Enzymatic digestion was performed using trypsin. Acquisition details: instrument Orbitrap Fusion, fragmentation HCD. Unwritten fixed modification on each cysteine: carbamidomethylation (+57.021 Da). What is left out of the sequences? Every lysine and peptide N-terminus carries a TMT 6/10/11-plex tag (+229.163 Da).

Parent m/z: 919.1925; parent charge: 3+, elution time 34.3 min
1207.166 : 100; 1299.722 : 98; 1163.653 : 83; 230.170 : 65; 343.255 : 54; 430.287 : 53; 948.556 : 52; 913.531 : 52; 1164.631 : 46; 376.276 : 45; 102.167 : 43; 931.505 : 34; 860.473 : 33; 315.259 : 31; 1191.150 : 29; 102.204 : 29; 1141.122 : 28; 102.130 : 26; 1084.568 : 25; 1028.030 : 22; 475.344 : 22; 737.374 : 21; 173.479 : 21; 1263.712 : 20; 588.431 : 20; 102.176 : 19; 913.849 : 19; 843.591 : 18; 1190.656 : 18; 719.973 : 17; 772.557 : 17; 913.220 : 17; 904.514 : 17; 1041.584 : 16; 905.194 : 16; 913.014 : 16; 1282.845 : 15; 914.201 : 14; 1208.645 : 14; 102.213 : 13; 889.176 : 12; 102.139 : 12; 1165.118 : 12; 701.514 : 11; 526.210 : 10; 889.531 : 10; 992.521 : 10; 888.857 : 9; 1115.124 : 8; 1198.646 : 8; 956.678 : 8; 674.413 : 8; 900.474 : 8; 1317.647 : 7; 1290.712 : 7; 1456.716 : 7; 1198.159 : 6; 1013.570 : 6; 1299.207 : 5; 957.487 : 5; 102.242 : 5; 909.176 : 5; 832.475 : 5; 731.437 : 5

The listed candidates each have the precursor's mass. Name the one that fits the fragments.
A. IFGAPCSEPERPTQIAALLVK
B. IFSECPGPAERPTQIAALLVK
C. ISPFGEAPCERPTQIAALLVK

C, peptide ISPFGEAPCERPTQIAALLVK.

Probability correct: 0.99
Marked peaks: 376.276 y1; 475.344 y2; 588.431 y3; 701.514 y4; 772.557 y5; 843.591 y6; 956.678 y7; 1282.845 y10; 719.973 y11^2; 913.014 y14^2; 948.556 y15^2; 1041.584 y17^2; 1115.124 y18^2; 1163.653 y19^2; 1207.166 y20^2; 343.255 b1; 430.287 b2; 674.413 b4; 731.437 b5; 860.473 b6; 931.505 b7; 1317.647 b10; 737.374 b11^2; 900.474 b14^2; 992.521 b16^2; 1028.030 b17^2; 1084.568 b18^2; 1141.122 b19^2; 1190.656 b20^2; 904.514 y14-NH3^2; 1198.159 y20-H2O^2; 1198.646 y20-NH3^2; 1456.716 b11-NH3; 315.259 a1; 913.531 p-NH3^3; 230.170 tag ion; 1191.150 b20^2 13C